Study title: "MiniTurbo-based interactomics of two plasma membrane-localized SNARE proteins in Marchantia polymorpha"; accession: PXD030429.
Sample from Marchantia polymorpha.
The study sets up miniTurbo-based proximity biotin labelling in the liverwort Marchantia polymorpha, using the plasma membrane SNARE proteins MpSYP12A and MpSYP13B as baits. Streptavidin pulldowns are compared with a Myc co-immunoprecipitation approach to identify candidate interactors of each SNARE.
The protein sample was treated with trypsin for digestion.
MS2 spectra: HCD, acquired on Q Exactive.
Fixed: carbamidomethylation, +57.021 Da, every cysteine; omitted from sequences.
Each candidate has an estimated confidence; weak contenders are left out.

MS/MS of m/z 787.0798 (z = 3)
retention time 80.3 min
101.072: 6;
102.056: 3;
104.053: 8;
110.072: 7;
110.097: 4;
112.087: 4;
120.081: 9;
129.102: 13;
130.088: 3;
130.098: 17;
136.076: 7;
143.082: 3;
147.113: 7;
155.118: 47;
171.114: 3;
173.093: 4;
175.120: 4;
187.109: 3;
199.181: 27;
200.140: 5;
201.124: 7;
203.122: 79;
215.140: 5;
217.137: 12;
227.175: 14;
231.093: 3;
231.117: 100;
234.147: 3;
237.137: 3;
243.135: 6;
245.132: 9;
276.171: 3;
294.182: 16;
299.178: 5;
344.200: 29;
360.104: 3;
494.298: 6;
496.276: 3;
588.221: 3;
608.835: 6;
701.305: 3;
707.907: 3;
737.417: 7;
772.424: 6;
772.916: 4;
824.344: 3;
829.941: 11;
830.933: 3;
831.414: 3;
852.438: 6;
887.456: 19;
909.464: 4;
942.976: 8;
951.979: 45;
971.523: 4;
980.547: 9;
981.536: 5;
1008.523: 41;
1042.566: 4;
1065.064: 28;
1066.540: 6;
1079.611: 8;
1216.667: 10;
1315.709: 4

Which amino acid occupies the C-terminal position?
Lysine [K].

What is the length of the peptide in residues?
21 residues in total.

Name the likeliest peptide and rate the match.
VMIIEDDEVVHVKDGSVSIFK (confident, 99%)

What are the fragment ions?
m/z 147.113: y1
m/z 294.182: y2
m/z 494.298: y4
m/z 737.417: y7
m/z 852.438: y8
m/z 980.547: y9
m/z 1079.611: y10
m/z 1216.667: y11
m/z 608.835: y11++
m/z 707.907: y13++
m/z 772.424: y14++
m/z 829.941: y15++
m/z 887.456: y16++
m/z 951.979: y17++
m/z 1008.523: y18++
m/z 1065.064: y19++
m/z 231.117: b2
m/z 344.200: b3
m/z 129.102: y1-H2O
m/z 130.088: y1-NH3
m/z 276.171: y2-H2O
m/z 942.976: y17-H2O++
m/z 831.414: b15-H2O++
m/z 203.122: a2
m/z 187.109: SV internal
m/z 199.181: II-CO internal
m/z 201.124: SI internal
m/z 215.140: IE-CO internal
m/z 217.137: MI-CO internal
m/z 227.175: II internal
m/z 237.137: VH internal
m/z 243.135: IE internal
m/z 245.132: MI internal
m/z 360.104: EDD internal
m/z 102.056: E immonium
m/z 104.053: M immonium
m/z 110.072: H immonium
m/z 120.081: F immonium

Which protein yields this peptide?
glutamine--fructose-6-phosphate transaminase (isomerizing) (AXG93_1587s1310, A0A176WP27), residues 273 to 293.